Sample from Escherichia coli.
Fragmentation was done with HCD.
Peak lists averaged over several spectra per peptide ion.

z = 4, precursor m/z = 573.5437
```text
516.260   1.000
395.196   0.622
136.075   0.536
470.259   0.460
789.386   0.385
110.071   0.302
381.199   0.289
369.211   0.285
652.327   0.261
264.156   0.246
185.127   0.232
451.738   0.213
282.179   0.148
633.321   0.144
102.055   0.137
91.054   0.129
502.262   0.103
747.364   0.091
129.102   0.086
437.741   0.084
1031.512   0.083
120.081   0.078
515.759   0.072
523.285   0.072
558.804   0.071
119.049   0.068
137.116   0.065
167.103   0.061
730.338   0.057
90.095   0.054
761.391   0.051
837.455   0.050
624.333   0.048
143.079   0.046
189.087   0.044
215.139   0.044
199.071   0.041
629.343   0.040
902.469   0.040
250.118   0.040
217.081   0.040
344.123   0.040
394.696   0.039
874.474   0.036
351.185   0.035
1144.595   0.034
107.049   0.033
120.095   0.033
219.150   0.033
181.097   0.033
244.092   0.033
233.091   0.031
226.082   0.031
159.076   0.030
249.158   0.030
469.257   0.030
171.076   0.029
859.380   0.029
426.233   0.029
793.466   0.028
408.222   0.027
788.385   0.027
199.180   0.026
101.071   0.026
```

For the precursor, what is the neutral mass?
2290.146 Da = 4 × (m/z − 1.00728).

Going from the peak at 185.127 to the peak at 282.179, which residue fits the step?
Subtraction gives 97.052, which matches the residue mass of proline (P) (97.053).

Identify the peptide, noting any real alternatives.
VR(+10)QEEHIELIASENYTSPR(+10), confident

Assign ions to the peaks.
* 101.071 = Q immonium
* 102.055 = E immonium
* 110.071 = H immonium
* 136.075 = Y immonium
* 159.076 = internal-AS
* 171.076 = internal-TS-H2O
* 185.127 = y1+
* 189.087 = internal-TS
* 199.071 = internal-SE-H2O
* 217.081 = internal-SE
* 226.082 = internal-EN-H2O
* 244.092 = internal-EN
* 249.158 = b2-NH3+
* 282.179 = y2+
* 369.211 = y3+
* 395.196 = b6++
* 451.738 = b7++
* 470.259 = y4+
* 516.260 = b8++
* 523.285 = b4+
* 624.333 = a5+
* 629.343 = b10++
* 633.321 = y5+
* 652.327 = b5+
* 730.338 = y6-NH3+
* 747.364 = y6+
* 761.391 = a6+
* 789.386 = b6+
* 859.380 = y7-NH3+
* 874.474 = a7+
* 902.469 = b7+
* 1031.512 = b8+
* 1144.595 = b9+

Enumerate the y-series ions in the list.
y1, y2, y3, y4, y5 and y6.

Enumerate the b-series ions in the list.
b4, b5, b6, b7, b8, b9 and b10.